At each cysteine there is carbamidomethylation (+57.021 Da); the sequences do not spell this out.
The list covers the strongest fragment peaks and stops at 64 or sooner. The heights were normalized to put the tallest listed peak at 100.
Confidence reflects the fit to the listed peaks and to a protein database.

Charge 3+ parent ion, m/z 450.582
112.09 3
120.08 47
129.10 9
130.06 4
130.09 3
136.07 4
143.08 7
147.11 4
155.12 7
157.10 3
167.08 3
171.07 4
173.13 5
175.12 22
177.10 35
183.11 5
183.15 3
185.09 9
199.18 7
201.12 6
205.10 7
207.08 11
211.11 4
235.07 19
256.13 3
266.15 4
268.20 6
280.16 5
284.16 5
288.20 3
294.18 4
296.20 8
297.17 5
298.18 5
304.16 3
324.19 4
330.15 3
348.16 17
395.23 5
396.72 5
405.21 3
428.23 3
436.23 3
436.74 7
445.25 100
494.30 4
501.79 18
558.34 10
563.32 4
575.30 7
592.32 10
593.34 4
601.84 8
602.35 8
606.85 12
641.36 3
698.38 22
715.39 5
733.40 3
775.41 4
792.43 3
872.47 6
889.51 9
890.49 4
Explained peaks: imm. R-NH3 at 112.09, imm. F at 120.08, int PS-CO at 157.10, int PS-H2O at 167.08, b2-CH4SO at 171.07, int SL-CO at 173.13, y1 at 175.12, int FG-CO at 177.10, int SL-H2O at 183.11, int PS at 185.09, int SL at 201.12, int FG at 205.10, a2 at 207.08, b2 at 235.07, int IPS-H2O at 280.16, b3-CH4SO at 284.16, int IPS at 298.18, b3-H2O at 330.15, b3 at 348.16, y7++ at 396.72, int SIFG at 405.21, y4-NH3 at 428.23, y8-NH3++ at 436.74, y8++ at 445.25, y9++ at 501.79, y10++ at 558.34, y5-NH3 at 575.30, y5 at 592.32, y11-NH3++ at 593.34, y11++ at 601.84, y7-NH3 at 775.41, y7 at 792.43, y8-NH3 at 872.47, y8 at 889.51
Peptide call: M(+15.99)SLIPSIFGGRR (0.99)
Formula: C59H100N18O16S | Cleavages seen: 7 of 11 | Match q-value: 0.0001 | Measured neutral mass: 1348.724 Da | Stretches of unproven order: S6-I7, F8-R11

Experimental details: Species of origin: Arabidopsis thaliana. Sample details: strain: Col-0; material: seedling nuclei; time: 15-day-old seedlings; medium: MS medium with 1% sucrose; extract: nuclear protein extract. Peptides were generated by digestion with trypsin. Note that the instrument was Q Exactive Plus.